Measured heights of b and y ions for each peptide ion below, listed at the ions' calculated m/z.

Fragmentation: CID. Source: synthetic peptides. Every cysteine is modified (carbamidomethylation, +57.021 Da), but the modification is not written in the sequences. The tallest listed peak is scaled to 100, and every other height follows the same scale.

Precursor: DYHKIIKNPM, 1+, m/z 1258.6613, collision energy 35
361.154|1(y3) 416.156|10(b3) 489.249|2(y4)
544.251|24(b4) 602.333|3(y5) 657.336|76(b5)
715.417|3(y6) 770.420|100(b6) 843.512|7(y7)
898.515|33(b7) 980.571|8(y8) 1012.557|80(b8)
1109.610|7(b9) 1143.634|22(y9)

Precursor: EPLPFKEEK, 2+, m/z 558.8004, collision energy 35
227.103|2(b2) 267.150|1(y4²⁺) 276.155|56(y2)
340.187|4(b3) 389.211|29(y6²⁺) 405.198|8(y3)
421.226|1(b7²⁺) 437.239|6(b4) 445.753|25(y7²⁺)
485.748|6(b8²⁺) 494.279|100(y8²⁺) 533.293|6(y4)
584.308|1(b5) 680.361|5(y5) 712.403|4(b6)
777.414|57(y6) 841.445|18(b7) 890.498|5(y7)
970.488|15(b8) 987.551|3(y8)

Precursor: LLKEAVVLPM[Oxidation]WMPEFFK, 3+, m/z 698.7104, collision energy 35
221.128|1(y3²⁺) 227.175|1(b2) 278.179|1(b5²⁺)
285.650|1(y4²⁺) 294.181|1(y2) 334.176|1(y5²⁺)
355.270|1(b3) 377.247|1(b7²⁺) 399.696|1(y6²⁺)
433.789|3(b8²⁺) 441.250|1(y3) 482.315|1(b9²⁺)
484.313|1(b4) 492.736|1(y7²⁺) 555.350|4(b5)
555.833|4(b10²⁺) 566.254|1(y8²⁺) 570.292|1(y4)
614.780|100(y9²⁺) 648.873|3(b11²⁺) 654.419|10(b6)
667.345|16(y5) 671.322|54(y10²⁺) 714.393|4(b12²⁺)
720.856|4(y11²⁺) 753.487|26(b7) 770.391|4(y12²⁺)
798.385|5(y6) 827.441|1(b14²⁺) 866.571|68(b8)
870.430|2(y14²⁺) 900.975|1(b15²⁺) 934.478|6(y15²⁺)
963.624|1(b9) 974.509|2(b16²⁺) 984.465|7(y7)
991.020|1(y16²⁺) 1110.659|1(b10) 1131.500|1(y8)
1228.553|10(y9) 1296.738|1(b11) 1341.637|1(y10)
1427.779|1(b12)

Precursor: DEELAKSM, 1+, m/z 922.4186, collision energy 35
365.185|27(y3) 374.119|33(b3) 436.222|14(y4)
487.203|41(b4) 549.307|14(y5) 558.241|89(b5)
678.349|14(y6) 686.336|17(b6) 773.368|100(b7)
807.392|32(y7)

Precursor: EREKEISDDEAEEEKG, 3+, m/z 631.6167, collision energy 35
204.134|10(y2) 208.100|1(b3²⁺) 272.148|3(b4²⁺)
286.151|4(b2) 333.177|14(y3) 336.669|5(b5²⁺)
393.211|15(b6²⁺) 396.175|3(y7²⁺) 415.194|8(b3)
436.727|9(b7²⁺) 453.688|9(y8²⁺) 462.219|14(y4)
494.241|41(b8²⁺) 511.201|3(y9²⁺) 543.289|34(b4)
551.754|38(b9²⁺) 554.717|4(y10²⁺) 591.262|29(y5)
611.260|8(y11²⁺) 616.276|19(b10²⁺) 651.794|8(b11²⁺)
662.299|25(y6) 672.331|18(b5) 716.315|30(b12²⁺)
739.828|3(y13²⁺) 780.837|71(b13²⁺) 785.415|11(b6)
791.342|32(y7) 845.358|100(b14²⁺) 872.447|10(b7)
906.369|36(y8) 987.474|5(b8) 1021.396|18(y9)
1102.501|5(b9) 1108.428|15(y10) 1221.512|2(y11)
1231.544|1(b10) 1302.581|2(b11) 1431.623|1(b12)

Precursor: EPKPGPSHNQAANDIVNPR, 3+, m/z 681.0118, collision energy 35
226.629|1(b4²⁺) 227.103|1(b2) 255.140|2(b5²⁺)
272.172|12(y2) 355.198|1(b3) 386.215|15(y3)
472.733|7(b9²⁺) 485.259|33(y9²⁺) 485.283|33(y4)
509.272|1(b5) 536.762|4(b10²⁺) 549.289|8(y10²⁺)
572.281|5(b11²⁺) 598.367|54(y5) 606.310|15(y11²⁺)
606.325|15(b6) 607.799|4(b12²⁺) 664.821|4(b13²⁺)
674.839|100(y12²⁺) 693.357|1(b7) 713.394|77(y6)
718.355|8(y13²⁺) 766.882|4(y14²⁺) 827.437|41(y7)
828.410|13(b16²⁺) 830.416|1(b8) 885.432|1(b17²⁺)
898.474|32(y8) 933.958|3(b18²⁺) 944.458|1(b9)
969.511|20(y9) 1072.517|1(b10) 1097.570|5(y10)
1211.613|2(y11)

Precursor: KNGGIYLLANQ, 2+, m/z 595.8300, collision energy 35
243.145|15(b2) 261.119|14(y2) 300.167|1(b3)
317.171|2(b6²⁺) 332.156|9(y3) 357.188|4(b4)
430.255|6(b8²⁺) 445.241|21(y4) 470.272|6(b5)
522.795|100(b10²⁺) 558.325|25(y5) 633.336|7(b6)
721.388|11(y6) 746.420|22(b7) 834.472|4(y7)
859.504|12(b8) 891.493|4(y8) 930.541|31(b9)
948.515|16(y9) 1044.584|71(b10) 1062.558|8(y10)

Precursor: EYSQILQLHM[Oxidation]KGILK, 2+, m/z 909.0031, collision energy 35
260.197|5(y2) 293.113|4(b2) 373.281|2(y3)
380.145|3(b3) 430.302|32(y4) 478.292|1(y8²⁺)
508.204|12(b4) 542.321|2(y9²⁺) 556.790|1(b9²⁺)
558.397|28(y5) 598.863|8(y10²⁺) 621.288|27(b5)
630.308|2(b10²⁺) 655.405|13(y11²⁺) 694.356|5(b11²⁺)
705.433|44(y6) 719.434|11(y12²⁺) 722.866|30(b12²⁺)
734.372|21(b6) 762.950|31(y13²⁺) 779.408|60(b13²⁺)
835.950|88(b14²⁺) 842.492|89(y7) 844.482|100(y14²⁺)
862.430|19(b7) 955.576|53(y8) 975.515|23(b8)
1083.634|46(y9) 1112.573|38(b9) 1196.718|83(y10)
1259.609|16(b10) 1309.802|14(y11) 1387.704|18(b11)
1437.861|2(y12) 1444.725|3(b12) 1524.893|2(y13)
1557.809|30(b13) 1670.893|3(b14) 1687.956|1(y14)

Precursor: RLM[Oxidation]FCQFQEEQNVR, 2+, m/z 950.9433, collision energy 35
270.192|2(b2) 274.187|2(y2) 388.230|3(y3)
417.228|3(b3) 500.231|6(b7²⁺) 516.289|69(y4)
564.260|9(b8²⁺) 564.296|9(b4) 589.283|1(y9²⁺)
628.781|8(b9²⁺) 645.331|100(y5) 693.302|7(b10²⁺)
724.327|9(b5) 757.332|4(b11²⁺) 774.374|11(y6)
814.353|5(b12²⁺) 816.351|3(y12²⁺) 852.385|13(b6)
863.887|19(b13²⁺) 872.893|5(y13²⁺) 902.433|24(y7)
999.454|12(b7) 1049.501|12(y8) 1127.512|15(b8)
1177.560|15(y9) 1256.555|59(b9) 1337.590|9(y10)
1385.598|59(b10) 1484.659|9(y11) 1513.656|11(b11)
1627.699|10(b12) 1631.694|2(y12) 1726.768|26(b13)
1744.778|9(y13)